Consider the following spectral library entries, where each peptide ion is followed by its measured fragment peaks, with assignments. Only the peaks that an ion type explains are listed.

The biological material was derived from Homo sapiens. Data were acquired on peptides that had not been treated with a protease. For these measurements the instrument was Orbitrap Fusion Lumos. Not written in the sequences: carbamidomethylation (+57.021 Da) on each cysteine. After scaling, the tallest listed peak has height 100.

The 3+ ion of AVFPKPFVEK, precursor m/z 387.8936
102.055 1 imm E
120.081 46 imm F
129.102 45 y1-H2O
130.086 7 y1-NH3
143.118 64 a2
147.113 9 y1
171.113 15 b2
217.133 9 int FP-CO
219.149 6 int VF-CO
226.155 28 int PK
245.128 18 int FP
247.143 1 int VF
258.144 10 y2-H2O
276.154 8 y2
310.174 2 y5++
344.196 12 int VFP
365.708 1 y6-NH3++
373.223 4 int FPK
472.289 4 int VFPK
473.240 10 int PFVE
522.293 5 y4
569.345 2 int PKPFV
601.335 5 y5-H2O
619.344 100 y5
698.385 4 int PKPFVE
729.429 2 y6-H2O
747.441 28 y6
826.481 2 y7-H2O
844.492 68 y7
991.558 31 y8
Confidence in the match: 99%